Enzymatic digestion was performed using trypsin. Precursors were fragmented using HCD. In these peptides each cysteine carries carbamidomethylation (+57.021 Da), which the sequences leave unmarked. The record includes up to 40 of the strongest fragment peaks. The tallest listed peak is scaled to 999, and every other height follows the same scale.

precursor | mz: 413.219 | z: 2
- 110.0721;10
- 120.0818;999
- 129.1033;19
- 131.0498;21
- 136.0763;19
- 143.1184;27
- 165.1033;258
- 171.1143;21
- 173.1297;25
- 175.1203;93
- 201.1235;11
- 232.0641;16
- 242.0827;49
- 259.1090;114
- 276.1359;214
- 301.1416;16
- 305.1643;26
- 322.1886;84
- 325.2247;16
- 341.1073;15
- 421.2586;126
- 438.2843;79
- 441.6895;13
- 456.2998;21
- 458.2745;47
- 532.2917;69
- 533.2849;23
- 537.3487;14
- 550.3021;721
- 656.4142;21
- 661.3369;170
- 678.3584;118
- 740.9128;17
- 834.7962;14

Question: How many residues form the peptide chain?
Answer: Residue count: 6.

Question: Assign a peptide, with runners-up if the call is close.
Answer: {"FQEVFR": 0.99}

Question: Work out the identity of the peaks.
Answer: 120.0818 immonium F, 550.3021 y(4), 276.1359 b(2), 661.3369 y(5)-NH3, 421.2586 y(3), 678.3584 y(5), 259.1090 b(2)-NH3, 175.1203 y(1), 322.1886 y(2), 532.2917 y(4)-H2O, 305.1643 y(2)-NH3

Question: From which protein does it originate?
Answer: Synaptojanin-1 (SYNJ1, O43426), residues 421 to 426.

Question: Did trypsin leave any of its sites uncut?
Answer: Missed sites: 0.

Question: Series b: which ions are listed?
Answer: b2.

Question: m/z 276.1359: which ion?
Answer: Ion: b(2). m/z: 276.1359. Corresponds to the first 2 residues (FQ), charge 1+.